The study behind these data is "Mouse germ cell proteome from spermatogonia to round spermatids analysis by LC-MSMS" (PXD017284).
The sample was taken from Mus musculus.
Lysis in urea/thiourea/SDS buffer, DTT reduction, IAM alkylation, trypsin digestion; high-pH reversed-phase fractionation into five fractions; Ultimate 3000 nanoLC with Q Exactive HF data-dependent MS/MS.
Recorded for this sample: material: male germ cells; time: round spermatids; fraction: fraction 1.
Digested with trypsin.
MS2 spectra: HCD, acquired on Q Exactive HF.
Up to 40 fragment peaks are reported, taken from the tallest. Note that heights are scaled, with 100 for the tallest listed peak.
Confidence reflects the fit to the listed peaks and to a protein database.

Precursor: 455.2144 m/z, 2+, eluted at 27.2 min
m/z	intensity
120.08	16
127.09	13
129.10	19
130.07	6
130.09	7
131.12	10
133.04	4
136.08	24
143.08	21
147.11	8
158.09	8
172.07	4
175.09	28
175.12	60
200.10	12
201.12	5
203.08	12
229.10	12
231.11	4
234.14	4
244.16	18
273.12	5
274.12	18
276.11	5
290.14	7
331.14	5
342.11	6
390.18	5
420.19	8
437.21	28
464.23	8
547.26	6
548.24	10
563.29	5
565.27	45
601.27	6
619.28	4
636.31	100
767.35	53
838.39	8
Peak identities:
- y1, 175.12
- y2, 290.14
- y3, 437.21
- y4, 565.27
- y5, 636.31
- y6, 767.35
- y7, 838.39
- b2, 143.08
- b3, 274.12
- y1-NH3, 158.09
- y2-NH3, 273.12
- y3-NH3, 420.19
- y4-H2O, 547.26
- y4-NH3, 548.24
- y5-NH3, 619.28
- internal AM-CO, 175.09
- internal AQ, 200.10
- internal AM, 203.08
- internal MAQ, 331.14
- F immonium, 120.08
Proposed peptide: AAMAQFDR, high
PTMs: none | Molecular formula: C38H60N12O12S | Calculated mass: 908.4174 Da | Intensity explained: 72% | Bond coverage: 7 of 7 | Taxon: Mus musculus | Measured neutral mass: 908.414 Da